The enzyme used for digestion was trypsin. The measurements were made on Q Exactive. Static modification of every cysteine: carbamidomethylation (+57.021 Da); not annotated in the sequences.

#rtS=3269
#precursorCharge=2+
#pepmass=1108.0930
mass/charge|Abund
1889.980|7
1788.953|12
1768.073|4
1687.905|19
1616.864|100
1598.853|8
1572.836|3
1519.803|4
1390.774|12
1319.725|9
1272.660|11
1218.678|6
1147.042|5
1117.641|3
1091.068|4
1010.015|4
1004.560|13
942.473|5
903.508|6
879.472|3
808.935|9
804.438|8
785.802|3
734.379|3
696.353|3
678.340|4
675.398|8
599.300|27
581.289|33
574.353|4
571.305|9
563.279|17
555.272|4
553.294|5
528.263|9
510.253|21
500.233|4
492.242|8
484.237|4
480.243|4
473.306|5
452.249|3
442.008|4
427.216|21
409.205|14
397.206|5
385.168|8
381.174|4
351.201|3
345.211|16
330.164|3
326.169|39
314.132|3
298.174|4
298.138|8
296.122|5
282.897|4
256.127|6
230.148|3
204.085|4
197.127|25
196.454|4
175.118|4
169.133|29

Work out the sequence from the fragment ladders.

A precursor at m/z 1108.0930 with charge 2+ means a neutral mass of 2214.171 Da.

Series: y; read from: C-terminus; start: water plus a proton (19.018):
y(n) 345.211: +326.193 = a gap (residues unknown)
y(n) 473.306: +128.095 = K
y(n) 574.353: +101.047 = T
y(n) 675.398: +101.045 = T
y(n) 804.438: +129.040 = E
y(n) 903.508: +99.070 = V
y(n) 1004.560: +101.052 = T
y(n) 1117.641: +113.081 = L/I
y(n) 1218.678: +101.037 = T
y(n) 1319.725: +101.047 = T
y(n) 1390.774: +71.049 = A
y(n) 1519.803: +129.029 = E
y(n) 1616.864: +97.061 = P
y(n) 1687.905: +71.041 = A
y(n) 1788.953: +101.048 = T
Last y ion to whole peptide (MH+): 426.23 = a gap (residues unknown)

Beginning at a proton (1.007), read the b ions from the N-terminus:
b2 197.127: +196.120 = perhaps P + V (order unknown)
b3 326.169: +129.042 = E
b4 427.216: +101.047 = T
b5 528.263: +101.047 = T
b6 599.300: +71.037 = A
b7 696.353: +97.053 = P

Result: (196.120 Da)ETTAPEATTLTVETTK(326.193 Da), incomplete where a mass is shown. L = Leu or Ile.

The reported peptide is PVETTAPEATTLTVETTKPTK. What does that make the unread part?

PV accounts for the 196.120 gap (calc. 196.121).
PTK accounts for the 326.193 gap (calc. 326.195).
Calculated mass 2214.163 Da; observed 2214.171 Da.

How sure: very strong
Peak identities: 1616.86 (y15) | 326.17 (b3) | 581.29 (b6-H2O) | 169.13 (a2) | 599.30 (b6) | 197.13 (b2) | 427.22 (b4) | 510.25 (b5-H2O) | 1687.91 (y16) | 345.21 (y3) | 409.21 (b4-H2O) | 1004.56 (y9) | 1788.95 (y17) | 1390.77 (y13) | 808.94 (y15++) | 571.31 (a6) | 1319.73 (y12) | 528.26 (b5) | 675.40 (y6) | 1598.85 (y15-H2O) | 804.44 (y7) | 298.14 (int(APE)) | 1889.98 (y18) | 1218.68 (y11) | 903.51 (y8) | 473.31 (y4) | 298.17 (a3) | 500.23 (int(PEATT)) | 1519.80 (y14) | 574.35 (y5) | 678.34 (b7-H2O) | 1010.02 (y19++) | 696.35 (b7) | 1117.64 (y10) | 230.15 (y2-H2O) | 330.16 (int(VET))